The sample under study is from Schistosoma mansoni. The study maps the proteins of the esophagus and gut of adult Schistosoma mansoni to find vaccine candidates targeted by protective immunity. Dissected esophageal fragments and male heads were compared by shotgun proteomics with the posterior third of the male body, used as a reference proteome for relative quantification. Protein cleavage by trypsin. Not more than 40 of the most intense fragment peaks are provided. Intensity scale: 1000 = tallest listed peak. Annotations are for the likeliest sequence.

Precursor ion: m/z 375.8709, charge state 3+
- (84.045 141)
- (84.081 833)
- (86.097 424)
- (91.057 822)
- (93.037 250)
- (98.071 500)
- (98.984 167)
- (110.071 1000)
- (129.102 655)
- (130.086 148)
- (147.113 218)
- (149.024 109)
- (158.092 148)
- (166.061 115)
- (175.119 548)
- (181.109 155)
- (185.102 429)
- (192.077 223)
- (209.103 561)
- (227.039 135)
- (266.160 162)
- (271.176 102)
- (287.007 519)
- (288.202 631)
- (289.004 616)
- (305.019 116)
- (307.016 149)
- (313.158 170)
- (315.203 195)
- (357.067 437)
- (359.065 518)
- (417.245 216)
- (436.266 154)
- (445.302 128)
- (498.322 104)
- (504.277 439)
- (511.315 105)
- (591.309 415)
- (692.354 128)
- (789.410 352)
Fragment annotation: 84.045: immonium E-H2O; 84.081: immonium K-NH3; 86.097: immonium L/I; 110.071: immonium H; 158.092: y_1-NH3; 175.119: y_1; 181.109: a_2; 209.103: b_2; 271.176: y_2-NH3; 288.202: y_2; 417.245: y_3; 504.277: y_4; 591.309: y_5; 692.354: y_6; 789.410: y_7
Candidate sequences:
* AHKPTSSELR (almost certain, 99%)
Modified residues: none; Mass error: -2.6 ppm; Bond coverage: 8 of 9; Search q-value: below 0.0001; Neutral mass: 1124.591 Da; Residues the ladder does not order: A1-H2